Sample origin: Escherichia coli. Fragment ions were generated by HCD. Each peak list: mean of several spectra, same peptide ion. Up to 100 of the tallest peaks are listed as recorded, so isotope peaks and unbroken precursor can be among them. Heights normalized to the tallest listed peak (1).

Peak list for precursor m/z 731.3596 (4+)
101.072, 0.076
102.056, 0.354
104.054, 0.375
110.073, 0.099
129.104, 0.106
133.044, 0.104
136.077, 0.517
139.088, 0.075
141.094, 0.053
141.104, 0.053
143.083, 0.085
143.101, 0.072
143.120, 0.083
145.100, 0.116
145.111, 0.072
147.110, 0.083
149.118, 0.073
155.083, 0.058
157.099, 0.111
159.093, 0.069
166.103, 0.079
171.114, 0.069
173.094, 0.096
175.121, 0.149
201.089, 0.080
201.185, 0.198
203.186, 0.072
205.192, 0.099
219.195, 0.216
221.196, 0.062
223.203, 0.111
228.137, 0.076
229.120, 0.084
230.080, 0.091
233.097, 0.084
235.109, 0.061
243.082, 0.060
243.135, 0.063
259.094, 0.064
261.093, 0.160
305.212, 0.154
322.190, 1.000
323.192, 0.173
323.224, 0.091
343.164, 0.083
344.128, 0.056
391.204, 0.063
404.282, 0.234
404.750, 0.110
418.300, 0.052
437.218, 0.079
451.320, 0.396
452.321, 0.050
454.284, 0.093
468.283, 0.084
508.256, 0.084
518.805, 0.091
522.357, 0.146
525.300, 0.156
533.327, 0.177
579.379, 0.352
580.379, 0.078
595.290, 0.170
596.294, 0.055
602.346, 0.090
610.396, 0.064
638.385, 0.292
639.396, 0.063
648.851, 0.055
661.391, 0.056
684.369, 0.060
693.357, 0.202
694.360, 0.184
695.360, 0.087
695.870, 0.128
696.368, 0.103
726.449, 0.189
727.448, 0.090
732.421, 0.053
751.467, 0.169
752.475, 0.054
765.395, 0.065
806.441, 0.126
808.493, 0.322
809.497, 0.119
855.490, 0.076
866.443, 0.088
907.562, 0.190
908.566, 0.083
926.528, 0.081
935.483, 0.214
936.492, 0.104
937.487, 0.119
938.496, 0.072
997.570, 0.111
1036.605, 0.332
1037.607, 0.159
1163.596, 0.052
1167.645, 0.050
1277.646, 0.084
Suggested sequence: [+304.2054]-VEC[+57.0215]LELDNLMETAYATAVSAN[+0.9840]FR
Assignment confidence: confident, 99%
Modified residues: an iTRAQ 8-plex tag on the N-terminus, carbamidomethylation on C3 and deamidation on N21 | Molecular formula: C119[13C]7H200N31[15N]O43S2 | Monoisotopic mass: 2921.4094 Da | Matched intensity: 39% | Cleavages seen: 15 of 22 | Taxon: Escherichia coli | Stretches of unproven order: L6-D7, L9-Y14, A17-V18
Peak assignments: 322.190: y2+ | 136.077: imm(Y) | 104.054: imm(M) | 102.056: imm(E) | 404.282: b1+ | 935.483: b5+ | 693.357: b3+ | 694.360: b3+ M+1 | 533.327: b2+ | 323.192: y2+ M+1 | 595.290: y5+ | 305.212: tag ion | 175.121: y1+ | 806.441: b4+ | 937.487: y9+ | 936.492: b5+ M+1 | 133.044: imm(C(cam)) | 866.443: y8+ | 695.360: b3+ M+2 | 1277.646: b8+ | 508.256: y4+ | 343.164: LDN internal | 437.218: y3+ | 938.496: y9+ M+1 | 765.395: y7+ | 596.294: y5+ M+1 | 1163.596: b7+